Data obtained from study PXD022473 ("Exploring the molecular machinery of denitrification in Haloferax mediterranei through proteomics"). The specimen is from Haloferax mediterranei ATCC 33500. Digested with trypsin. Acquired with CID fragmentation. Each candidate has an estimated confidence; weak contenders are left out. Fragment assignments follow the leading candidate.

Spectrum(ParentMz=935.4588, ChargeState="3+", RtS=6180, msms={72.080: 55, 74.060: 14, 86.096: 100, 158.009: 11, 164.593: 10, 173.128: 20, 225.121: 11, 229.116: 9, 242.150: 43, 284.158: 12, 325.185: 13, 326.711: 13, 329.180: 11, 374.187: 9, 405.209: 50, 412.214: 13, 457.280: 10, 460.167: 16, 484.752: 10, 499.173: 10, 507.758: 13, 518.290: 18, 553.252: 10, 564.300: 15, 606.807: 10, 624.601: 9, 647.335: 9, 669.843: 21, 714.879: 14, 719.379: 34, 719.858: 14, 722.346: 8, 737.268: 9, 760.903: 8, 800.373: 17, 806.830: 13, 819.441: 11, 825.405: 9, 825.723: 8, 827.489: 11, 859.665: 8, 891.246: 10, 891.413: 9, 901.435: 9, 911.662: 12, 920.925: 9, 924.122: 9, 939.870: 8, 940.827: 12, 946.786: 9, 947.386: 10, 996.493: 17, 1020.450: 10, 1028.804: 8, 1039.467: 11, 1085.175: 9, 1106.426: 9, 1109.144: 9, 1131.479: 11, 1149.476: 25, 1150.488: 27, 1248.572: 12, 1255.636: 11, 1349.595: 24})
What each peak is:
y3+ +TER: 405.209
y4+ +L: 518.290
y5+ +E: 647.335
y7+ +DE: 891.413
y8+ +E: 1020.450
y9+ +E: 1149.476
y10+ +V: 1248.572
y11+ +T: 1349.595
b2+ +IQ: 242.150
b3+ +S: 329.180
b7+: 800.373
b8+ +T: 901.435
b11+ +LLQ: 1255.636
y9-H2O+: 1131.479
b2-NH3+: 225.121
b9-H2O+: 996.493
internal VE: 229.116
internal QSED: 460.167
Imm-V: 72.080
Imm-T: 74.060
Imm-L/I: 86.096
y9+ M+1: 1150.488
Peptide candidates:
#1 IQSEDVQTLLQTVTVEEDEELTER, probability 0.99
Mods: none
Molecular formula: C117H194N30O49
Mass error: -2.3 ppm
Matched intensity: 51%
Bonds covered: 13 of 23
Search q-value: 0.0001
Protein: 2-methylcitrate dehydratase (prpD, I3R9U2)
Location: 346-369
Taxon: Haloferax mediterranei
Observed mass: 2803.355 Da
Order not shown by the fragments: I1-Q2, E4-Q7, L9-Q11, T12-V13, D18-E19, T22-R24